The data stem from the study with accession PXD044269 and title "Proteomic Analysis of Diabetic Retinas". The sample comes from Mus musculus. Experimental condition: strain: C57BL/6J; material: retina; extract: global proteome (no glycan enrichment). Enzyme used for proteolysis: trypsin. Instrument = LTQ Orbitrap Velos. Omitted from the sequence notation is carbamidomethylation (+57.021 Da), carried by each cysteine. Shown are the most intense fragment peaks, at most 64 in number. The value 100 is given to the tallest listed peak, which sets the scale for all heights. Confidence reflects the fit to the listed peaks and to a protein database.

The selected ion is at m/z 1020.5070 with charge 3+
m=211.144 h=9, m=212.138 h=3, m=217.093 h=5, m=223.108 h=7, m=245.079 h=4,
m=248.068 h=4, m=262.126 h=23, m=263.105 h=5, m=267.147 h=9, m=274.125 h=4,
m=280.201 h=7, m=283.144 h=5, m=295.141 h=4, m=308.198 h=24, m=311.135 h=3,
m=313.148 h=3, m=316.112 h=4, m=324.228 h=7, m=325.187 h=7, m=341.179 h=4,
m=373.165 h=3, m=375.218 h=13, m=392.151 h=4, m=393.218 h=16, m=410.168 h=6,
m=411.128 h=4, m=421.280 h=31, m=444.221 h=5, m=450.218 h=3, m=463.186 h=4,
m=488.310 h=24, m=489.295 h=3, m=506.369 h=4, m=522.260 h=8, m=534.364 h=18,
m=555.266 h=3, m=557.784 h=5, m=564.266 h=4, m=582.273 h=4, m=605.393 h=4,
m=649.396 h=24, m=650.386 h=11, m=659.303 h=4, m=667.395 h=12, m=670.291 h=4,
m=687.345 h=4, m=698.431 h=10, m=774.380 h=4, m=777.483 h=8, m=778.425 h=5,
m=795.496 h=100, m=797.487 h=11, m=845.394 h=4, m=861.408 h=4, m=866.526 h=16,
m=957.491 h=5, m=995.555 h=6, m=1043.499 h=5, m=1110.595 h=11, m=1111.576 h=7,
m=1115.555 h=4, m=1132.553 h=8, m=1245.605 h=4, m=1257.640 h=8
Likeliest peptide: FNLGGPTSSISALCSYFFDEAPPILLDK (very likely, 90%)
Elemental formula: C141H211N31O43S | Calculated mass: 3058.4998 Da | Share of listed intensity explained: 53% | Bond coverage: 13 of 27 | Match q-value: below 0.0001 | Protein: Retinol-binding protein 3 (Rbp3, P49194) | Location: 1081-1108 | Observed mass: 3058.499 Da | Order not shown by the fragments: F1-T7, S11-A12, L13-F17, P23-I24, L26-K28
Identified fragments:
375.218,y3
488.310,y4
698.431,y6
795.496,y7
866.526,y8
995.555,y9
1110.595,y10
1257.640,y11
1043.499,y18(2+)
687.345,b7
774.380,b8
861.408,b9
1132.553,b12
777.483,y7-H2O
489.295,y9-H2O(2+)
1115.555,b12-NH3
313.148,internal GGPT
316.112,internal DEA
324.228,internal PIL
325.187,internal LGGP
373.165,internal PTSS
410.168,internal FFD
411.128,internal CSY
421.280,internal PPIL
534.364,internal PPILL